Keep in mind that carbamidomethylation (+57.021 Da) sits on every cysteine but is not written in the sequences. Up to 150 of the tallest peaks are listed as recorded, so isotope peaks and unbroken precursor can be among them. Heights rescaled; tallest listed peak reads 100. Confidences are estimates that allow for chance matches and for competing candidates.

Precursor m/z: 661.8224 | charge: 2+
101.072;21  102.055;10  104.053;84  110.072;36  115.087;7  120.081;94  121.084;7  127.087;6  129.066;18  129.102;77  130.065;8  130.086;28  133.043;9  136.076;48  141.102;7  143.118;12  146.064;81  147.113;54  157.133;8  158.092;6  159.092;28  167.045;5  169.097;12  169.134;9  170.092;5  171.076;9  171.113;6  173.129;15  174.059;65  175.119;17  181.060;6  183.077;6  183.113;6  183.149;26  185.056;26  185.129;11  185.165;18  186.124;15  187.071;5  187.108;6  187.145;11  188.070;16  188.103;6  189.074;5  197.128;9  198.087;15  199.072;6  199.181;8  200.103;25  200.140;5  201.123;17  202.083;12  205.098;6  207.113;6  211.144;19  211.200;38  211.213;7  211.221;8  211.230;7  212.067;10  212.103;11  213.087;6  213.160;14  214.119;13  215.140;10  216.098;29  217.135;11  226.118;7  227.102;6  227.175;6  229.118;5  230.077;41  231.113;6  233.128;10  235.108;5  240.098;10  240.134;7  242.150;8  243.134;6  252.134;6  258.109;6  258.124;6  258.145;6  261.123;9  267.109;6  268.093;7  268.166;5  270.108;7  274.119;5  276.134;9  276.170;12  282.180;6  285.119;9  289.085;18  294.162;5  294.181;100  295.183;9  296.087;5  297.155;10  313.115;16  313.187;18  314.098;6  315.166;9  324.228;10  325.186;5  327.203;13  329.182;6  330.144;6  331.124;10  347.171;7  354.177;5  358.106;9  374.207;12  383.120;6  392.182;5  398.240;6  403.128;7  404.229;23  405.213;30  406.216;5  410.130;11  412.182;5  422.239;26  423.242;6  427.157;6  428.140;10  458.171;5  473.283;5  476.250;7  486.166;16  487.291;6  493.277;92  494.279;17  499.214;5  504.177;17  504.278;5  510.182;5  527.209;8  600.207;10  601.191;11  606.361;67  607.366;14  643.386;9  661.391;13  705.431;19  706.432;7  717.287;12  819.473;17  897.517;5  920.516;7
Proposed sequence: [+42.0106]-MDNTNVIAQFK (99%)
Cleavages seen: 10 of 10 | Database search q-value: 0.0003 | Neutral mass: 1321.630 Da | Stretches of unproven order: none
Ions assigned:
* 147.113 = y1
* 294.181 = y2
* 422.239 = y3
* 493.277 = y4
* 606.361 = y5
* 705.431 = y6
* 819.473 = y7
* 920.516 = y8
* 174.059 = b1
* 289.085 = b2
* 403.128 = b3
* 504.177 = b4
* 717.287 = b6
* 129.102 = y1-H2O
* 130.086 = y1-NH3
* 276.170 = y2-H2O
* 404.229 = y3-H2O
* 405.213 = y3-NH3
* 476.250 = y4-NH3
* 486.166 = b4-H2O
* 600.207 = b5-H2O
* 601.191 = b5-NH3
* 146.064 = a1
* 157.133 = IA-CO internal
* 185.129 = IA internal
* 185.165 = VI-CO internal
* 186.124 = NV-CO internal
* 188.103 = NT-CO internal
* 198.087 = NT-H2O internal
* 200.103 = AQ internal
* 202.083 = DN-CO internal
* 213.160 = VI internal
* 214.119 = NV internal
* 216.098 = NT internal
* 230.077 = DN internal
* 276.134 = QF internal
* 297.155 = TNV-H2O internal
* 313.115 = DNT-H2O internal
* 313.187 = IAQ internal
* 315.166 = TNV internal
* 327.203 = NVI internal
* 331.124 = DNT internal
* 347.171 = AQF internal
* 398.240 = NVIA internal
* 101.072 = immonium Q
* 104.053 = immonium M
* 120.081 = immonium F
* 121.084 = immonium F iso1
* 295.183 = y2 iso1
* 406.216 = y3-NH3 iso1
* 423.242 = y3 iso1
* 494.279 = y4 iso1
* 607.366 = y5 iso1
* 706.432 = y6 iso1

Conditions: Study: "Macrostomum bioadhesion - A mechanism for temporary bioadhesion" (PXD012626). Source organism: Macrostomum lignano. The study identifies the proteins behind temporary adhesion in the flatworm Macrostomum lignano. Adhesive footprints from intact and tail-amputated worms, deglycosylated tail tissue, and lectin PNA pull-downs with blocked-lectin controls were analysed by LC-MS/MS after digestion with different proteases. Conditions of this sample: strain: DV1. Protein cleavage by trypsin. Mass spectrometer Q Exactive, fragmentation HCD.